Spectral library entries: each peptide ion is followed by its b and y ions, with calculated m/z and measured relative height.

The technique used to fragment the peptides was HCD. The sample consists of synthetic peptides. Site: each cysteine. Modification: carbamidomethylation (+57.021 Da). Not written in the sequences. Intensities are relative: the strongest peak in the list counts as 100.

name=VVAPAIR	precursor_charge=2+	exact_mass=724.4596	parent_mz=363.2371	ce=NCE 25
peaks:
(175.119 5) y1,
(199.144 36) b2,
(228.650 24) y4++,
(264.169 8) y5++,
(270.181 6) b3,
(288.203 1) y2,
(313.703 1) y6++,
(359.240 5) y3,
(456.293 45) y4,
(527.330 100) y5,
(626.398 17) y6

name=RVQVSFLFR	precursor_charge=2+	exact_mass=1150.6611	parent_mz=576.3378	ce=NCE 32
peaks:
(175.119 100) y1,
(256.177 4) b2,
(285.672 2) b5++,
(322.187 8) y2,
(384.235 4) b3,
(415.748 4) b7++,
(435.271 4) y3,
(483.304 7) b4,
(570.336 14) b5,
(582.340 4) y4,
(669.372 14) y5,
(717.404 47) b6,
(768.440 14) y6,
(830.488 70) b7,
(896.499 28) y7,
(977.557 45) b8,
(995.567 42) y8

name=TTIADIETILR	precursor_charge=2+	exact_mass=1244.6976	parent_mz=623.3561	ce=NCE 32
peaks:
(203.103 29) b2,
(288.203 4) y2,
(316.187 7) b3,
(316.192 7) y5++,
(372.734 1) y6++,
(387.224 3) b4,
(401.287 3) y3,
(465.766 1) y8++,
(502.251 3) b5,
(502.335 16) y4,
(522.308 1) y9++,
(615.335 1) b6,
(631.377 30) y5,
(744.461 33) y6,
(859.488 61) y7,
(930.525 100) y8,
(1043.609 43) y9,
(1144.657 1) y10

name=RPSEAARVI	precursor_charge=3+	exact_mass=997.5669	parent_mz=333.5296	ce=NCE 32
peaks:
(132.102 11) y1,
(231.170 11) y2,
(254.161 100) b2,
(341.193 43) b3,
(384.709 11) b7++,
(387.271 23) y3,
(458.309 89) y4,
(470.236 36) b4,
(529.346 77) y5

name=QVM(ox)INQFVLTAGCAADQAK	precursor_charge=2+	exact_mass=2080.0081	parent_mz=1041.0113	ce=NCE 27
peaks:
(147.113 17) y1,
(375.170 52) b3,
(730.355 27) b6,
(820.362 78) y8,
(891.399 48) y9,
(992.447 100) y10,
(1105.531 87) y11,
(1204.599 59) y12,
(1351.667 63) y13,
(1479.726 23) y14,
(1593.769 49) y15

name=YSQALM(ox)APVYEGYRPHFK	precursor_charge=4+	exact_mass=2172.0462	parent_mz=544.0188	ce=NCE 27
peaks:
(147.113 2) y1,
(251.103 3) b2,
(294.181 3) y2,
(345.179 1) y8+++,
(379.161 3) b3,
(450.198 10) b4,
(452.743 2) y7++,
(464.907 31) y11+++,
(488.586 2) y12+++,
(517.264 3) y8++,
(537.598 1) y13+++,
(563.282 20) b5,
(575.292 2) y14+++,
(598.796 19) y9++,
(641.658 1) y16+++,
(648.330 11) y10++,
(670.668 1) y17+++,
(684.394 1) y5,
(696.857 100) y11++,
(710.318 10) b6,
(732.375 30) y12++,
(781.355 3) b7,
(805.893 8) y13++,
(847.457 1) y6,
(862.435 2) y14++,
(897.953 3) y15++,
(904.479 3) y7,
(1033.521 1) y8,
(1196.585 3) y9,
(1295.653 1) y10

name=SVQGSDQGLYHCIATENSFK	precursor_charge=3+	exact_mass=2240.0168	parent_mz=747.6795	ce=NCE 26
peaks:
(147.113 1) y1,
(187.108 25) b2,
(294.181 1) y2,
(315.166 12) b3,
(372.188 3) b4,
(381.213 1) y3,
(459.220 7) b5,
(495.256 4) y4,
(603.782 9) y10++,
(624.299 2) y5,
(685.314 9) y11++,
(725.346 6) y6,
(741.856 3) y12++,
(770.367 24) y13++,
(796.384 12) y7,
(834.396 11) y14++,
(891.909 13) y15++,
(909.468 4) y8,
(935.425 19) y16++,
(963.936 100) y17++,
(1027.965 42) y18++,
(1069.498 7) y9,
(1206.557 4) y10,
(1369.620 3) y11

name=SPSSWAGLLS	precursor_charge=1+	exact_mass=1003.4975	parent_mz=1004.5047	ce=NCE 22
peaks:
(185.092 1) b2,
(219.134 1) y2,
(272.124 1) b3,
(359.156 2) b4,
(389.239 1) y4,
(460.277 2) y5,
(545.235 14) b5,
(616.273 32) b6,
(646.356 7) y6,
(673.294 13) b7,
(733.388 3) y7,
(786.378 81) b8,
(820.420 3) y8,
(899.462 100) b9,
(917.473 2) y9

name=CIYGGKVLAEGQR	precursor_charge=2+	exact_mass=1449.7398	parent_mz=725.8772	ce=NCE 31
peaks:
(175.119 45) y1,
(274.122 68) b2,
(303.178 15) y2,
(360.199 26) y3,
(437.185 14) b3,
(489.242 11) y4,
(494.207 11) b4,
(507.788 13) y10++,
(560.279 22) y5,
(589.320 56) y11++,
(673.363 41) y6,
(772.431 50) y7,
(778.392 14) b7,
(900.526 12) y8,
(957.548 29) y9,
(1014.569 79) y10,
(1177.632 100) y11,
(1276.635 10) b12

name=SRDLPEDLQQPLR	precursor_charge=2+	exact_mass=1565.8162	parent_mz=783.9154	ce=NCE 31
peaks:
(175.119 20) y1,
(244.140 7) b2,
(359.167 28) b3,
(385.256 10) y3,
(463.733 1) b8++,
(472.251 11) b4,
(513.314 3) y4,
(527.762 3) b9++,
(548.293 6) y9++,
(591.791 2) b10++,
(604.835 1) y10++,
(641.373 4) y5,
(698.347 10) b6,
(754.457 98) y6,
(813.374 100) b7,
(869.484 16) y7,
(926.458 6) b8,
(998.527 2) y8,
(1054.516 10) b9,
(1095.579 42) y9,
(1182.575 17) b10,
(1208.663 22) y10,
(1323.690 16) y11,
(1392.712 8) b12

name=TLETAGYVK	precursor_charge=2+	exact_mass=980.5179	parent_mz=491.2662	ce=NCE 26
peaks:
(147.113 3) y1,
(215.139 36) b2,
(246.181 3) y2,
(344.182 4) b3,
(409.245 2) y3,
(440.742 3) y8++,
(445.229 1) b4,
(466.266 6) y4,
(537.303 8) y5,
(638.351 27) y6,
(767.393 100) y7,
(835.420 1) b8,
(880.477 5) y8

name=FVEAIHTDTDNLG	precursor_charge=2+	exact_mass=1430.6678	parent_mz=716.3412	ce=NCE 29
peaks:
(189.123 23) y2,
(247.144 49) b2,
(303.166 3) y3,
(376.187 15) b3,
(447.224 12) b4,
(457.224 2) b8++,
(560.308 4) b5,
(565.262 7) b10++,
(622.283 17) b11++,
(678.825 10) b12++,
(697.367 11) b6,
(798.414 5) b7,
(872.374 8) y8,
(913.441 7) b8,
(985.458 2) y9,
(1014.489 6) b9,
(1056.496 5) y10,
(1129.516 42) b10,
(1185.538 16) y11,
(1243.559 100) b11

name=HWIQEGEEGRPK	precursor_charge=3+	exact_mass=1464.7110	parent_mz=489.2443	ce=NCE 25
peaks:
(147.113 13) y1,
(229.148 6) y4++,
(244.166 22) y2,
(283.148 26) b4++,
(293.669 22) y5++,
(324.146 45) b2,
(347.669 41) b5++,
(358.190 17) y6++,
(376.180 26) b6++,
(386.701 67) y7++,
(437.230 57) b3,
(451.222 19) y8++,
(457.288 79) y4,
(515.252 13) y9++,
(565.288 100) b4,
(571.794 43) y10++,
(586.331 94) y5,
(611.784 23) b10++,
(664.833 75) y11++,
(694.331 58) b5,
(715.373 24) y6,
(751.352 37) b6,
(772.395 45) y7,
(880.395 22) b7,
(901.437 19) y8